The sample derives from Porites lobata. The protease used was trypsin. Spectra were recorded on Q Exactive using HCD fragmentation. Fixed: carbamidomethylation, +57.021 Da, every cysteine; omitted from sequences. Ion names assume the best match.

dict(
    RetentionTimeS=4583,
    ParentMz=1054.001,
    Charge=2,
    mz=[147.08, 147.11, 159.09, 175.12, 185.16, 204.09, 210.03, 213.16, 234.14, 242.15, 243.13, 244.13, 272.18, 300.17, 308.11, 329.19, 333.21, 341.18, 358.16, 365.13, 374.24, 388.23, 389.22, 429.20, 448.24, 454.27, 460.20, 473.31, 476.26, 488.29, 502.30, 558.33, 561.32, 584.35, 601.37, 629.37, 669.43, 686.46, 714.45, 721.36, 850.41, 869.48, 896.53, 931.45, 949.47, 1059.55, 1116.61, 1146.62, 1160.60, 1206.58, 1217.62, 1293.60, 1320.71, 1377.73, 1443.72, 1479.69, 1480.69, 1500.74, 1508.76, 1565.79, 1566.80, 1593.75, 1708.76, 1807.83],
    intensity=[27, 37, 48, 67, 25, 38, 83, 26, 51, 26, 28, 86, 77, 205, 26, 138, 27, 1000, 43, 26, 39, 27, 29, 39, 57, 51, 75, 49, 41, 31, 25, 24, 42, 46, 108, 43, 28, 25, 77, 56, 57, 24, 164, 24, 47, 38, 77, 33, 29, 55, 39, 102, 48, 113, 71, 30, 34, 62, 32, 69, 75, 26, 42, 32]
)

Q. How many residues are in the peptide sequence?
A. Number of residues: 19.

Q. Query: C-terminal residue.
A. K (lysine).

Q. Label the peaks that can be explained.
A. y1 +K (147.11), y2 +S (234.14), y3 +V (333.21), y4 +D (448.24), y5 +I (561.32), y10 (1059.55), y11 +T (1160.60), y12 +G (1217.62), y14 +PE (1443.72), y15 +G (1500.74), y17 +CF (1807.83), b2 +IW (300.17), b3 +C (460.20), a2 (272.18), int. CFG (365.13), imm(W) (159.09)

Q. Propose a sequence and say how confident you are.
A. IWCFGPEGTGPNMVIDVSK (0.99)

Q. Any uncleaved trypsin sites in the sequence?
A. There are none.

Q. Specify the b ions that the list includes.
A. b2 and b3.